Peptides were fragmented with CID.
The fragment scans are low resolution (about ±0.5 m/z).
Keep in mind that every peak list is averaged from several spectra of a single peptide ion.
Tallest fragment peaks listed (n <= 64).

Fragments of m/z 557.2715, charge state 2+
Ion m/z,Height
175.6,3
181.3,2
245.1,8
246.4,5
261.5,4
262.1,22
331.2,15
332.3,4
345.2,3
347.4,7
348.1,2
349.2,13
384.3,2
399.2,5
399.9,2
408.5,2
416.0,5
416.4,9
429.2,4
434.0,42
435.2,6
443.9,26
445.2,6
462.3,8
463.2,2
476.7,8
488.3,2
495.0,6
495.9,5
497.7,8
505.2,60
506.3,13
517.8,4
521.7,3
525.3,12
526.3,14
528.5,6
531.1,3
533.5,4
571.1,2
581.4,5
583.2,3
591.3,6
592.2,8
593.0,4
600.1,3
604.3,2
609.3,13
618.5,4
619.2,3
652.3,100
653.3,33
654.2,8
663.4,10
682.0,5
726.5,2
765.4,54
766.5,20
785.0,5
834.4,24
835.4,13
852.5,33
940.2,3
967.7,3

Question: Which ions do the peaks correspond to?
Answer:
347.4 y3
434.0 y4
505.2 y5
652.3 y6
765.4 y7
852.5 y8
262.1 b2
349.2 b3
462.3 b4
609.3 b5
488.3 y5-NH3
834.4 y8-H2O
245.1 b2-NH3
331.2 b3-H2O
445.2 b4-NH3
591.3 b5-H2O
592.2 b5-NH3
663.4 b6-NH3
463.2 b4 13C
506.3 y5 13C
653.3 y6 13C
766.5 y7 13C
835.4 y8-H2O 13C

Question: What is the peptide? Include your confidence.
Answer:
- M[Oxidation]NSLFASTAR (0.99)

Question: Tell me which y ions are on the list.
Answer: y3, y4, y5, y6, y7 and y8.

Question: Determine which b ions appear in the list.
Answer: b2, b3, b4 and b5.